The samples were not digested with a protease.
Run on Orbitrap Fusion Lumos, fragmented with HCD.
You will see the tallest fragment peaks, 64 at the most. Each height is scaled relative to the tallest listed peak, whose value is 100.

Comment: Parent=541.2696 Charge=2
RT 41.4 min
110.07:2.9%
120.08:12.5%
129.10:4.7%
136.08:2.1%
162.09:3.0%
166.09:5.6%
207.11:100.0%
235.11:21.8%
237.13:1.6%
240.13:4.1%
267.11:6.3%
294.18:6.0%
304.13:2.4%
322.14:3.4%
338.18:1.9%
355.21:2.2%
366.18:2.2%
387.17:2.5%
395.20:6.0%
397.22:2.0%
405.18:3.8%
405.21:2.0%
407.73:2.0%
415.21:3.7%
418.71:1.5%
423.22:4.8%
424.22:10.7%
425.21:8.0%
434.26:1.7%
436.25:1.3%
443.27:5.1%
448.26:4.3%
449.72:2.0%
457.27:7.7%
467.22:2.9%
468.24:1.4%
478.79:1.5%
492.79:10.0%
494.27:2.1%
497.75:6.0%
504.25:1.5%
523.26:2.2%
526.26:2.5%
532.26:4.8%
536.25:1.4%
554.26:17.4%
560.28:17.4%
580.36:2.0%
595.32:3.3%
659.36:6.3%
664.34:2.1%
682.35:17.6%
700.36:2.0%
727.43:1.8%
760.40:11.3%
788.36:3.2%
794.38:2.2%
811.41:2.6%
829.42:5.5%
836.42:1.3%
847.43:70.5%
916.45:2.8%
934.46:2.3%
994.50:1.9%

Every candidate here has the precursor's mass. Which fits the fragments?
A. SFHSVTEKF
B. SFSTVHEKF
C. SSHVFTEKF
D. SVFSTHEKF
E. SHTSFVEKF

The peptide is SFSTVHEKF (B). How many b and y ions match? 10 for A, 13 for B, 7 for C, 8 for D and 7 for E.

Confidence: 0.99
Explained peaks: 207.11: a2, 847.43: y7, 235.11: b2, 560.28: y4, 120.08: immonium F, 760.40: y6, 424.22: y7²⁺, 425.21: internal STVH, 267.11: internal HE, 294.18: y2, 395.20: internal HEK, 497.75: y8²⁺, 166.09: y1, 829.42: y7-H2O, 532.26: precursor-H2O²⁺, 423.22: y3, 405.18: b4-H2O, 415.21: y7-H2O²⁺, 322.14: b3, 788.36: b7, 110.07: immonium H, 467.22: internal TVHE, 916.45: b8, 304.13: b3-H2O, 366.18: internal VHE, 494.27: internal VHEK, 449.72: b8-H2O²⁺, 405.21: y3-H2O, 994.50: y8, 338.18: internal TVH, 237.13: internal VH, 504.25: b5-H2O